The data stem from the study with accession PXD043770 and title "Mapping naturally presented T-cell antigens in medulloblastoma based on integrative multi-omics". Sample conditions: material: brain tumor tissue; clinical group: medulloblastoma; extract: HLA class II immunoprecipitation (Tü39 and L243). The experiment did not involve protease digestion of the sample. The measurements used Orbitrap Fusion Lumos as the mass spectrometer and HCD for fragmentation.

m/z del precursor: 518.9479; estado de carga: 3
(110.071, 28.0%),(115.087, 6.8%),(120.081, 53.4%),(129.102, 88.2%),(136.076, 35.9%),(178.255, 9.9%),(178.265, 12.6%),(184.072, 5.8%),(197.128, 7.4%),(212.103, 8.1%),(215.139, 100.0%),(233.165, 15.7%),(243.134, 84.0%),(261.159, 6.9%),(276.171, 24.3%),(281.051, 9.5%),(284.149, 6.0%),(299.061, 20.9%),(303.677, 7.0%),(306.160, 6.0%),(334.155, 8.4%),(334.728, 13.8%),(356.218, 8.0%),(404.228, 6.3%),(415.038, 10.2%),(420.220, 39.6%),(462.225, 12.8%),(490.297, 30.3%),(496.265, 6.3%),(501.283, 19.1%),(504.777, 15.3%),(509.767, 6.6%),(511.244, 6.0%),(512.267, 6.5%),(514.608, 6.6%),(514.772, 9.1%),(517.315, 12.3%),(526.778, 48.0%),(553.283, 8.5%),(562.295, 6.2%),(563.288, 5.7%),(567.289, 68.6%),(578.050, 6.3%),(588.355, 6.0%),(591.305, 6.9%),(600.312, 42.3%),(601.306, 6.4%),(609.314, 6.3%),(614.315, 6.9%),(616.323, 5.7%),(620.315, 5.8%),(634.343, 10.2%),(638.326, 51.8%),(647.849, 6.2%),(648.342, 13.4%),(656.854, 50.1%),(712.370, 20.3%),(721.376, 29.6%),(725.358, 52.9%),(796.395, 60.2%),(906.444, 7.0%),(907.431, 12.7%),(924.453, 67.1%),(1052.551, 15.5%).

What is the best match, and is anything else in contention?
LEIFKQASAFSRAS
Confidence: high
Also possible: none found

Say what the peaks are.
y4 (420.220), y5 (567.289), y5++ (284.149), y6 (638.326), y7 (725.358), y8 (796.395), y9 (924.453), y10 (1052.551), y10++ (526.778), y11++ (600.312), y12++ (656.854), y13++ (721.376), b2 (243.134), b3 (356.218), y6-H2O (620.315), y9-H2O (906.444), y9-NH3 (907.431), y11-H2O++ (591.305), y12-H2O++ (647.849), y12-NH3++ (648.342), y13-H2O++ (712.370), a2 (215.139), internal IF-CO (233.165), internal IF (261.159), internal FK (276.171), internal FKQ (404.228), internal IFKQ (517.315), Imm-F (120.081)

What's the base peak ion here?
m/z 215.139 is identified as a2, representing the first 2 residues (LE), charge 1+, minus CO.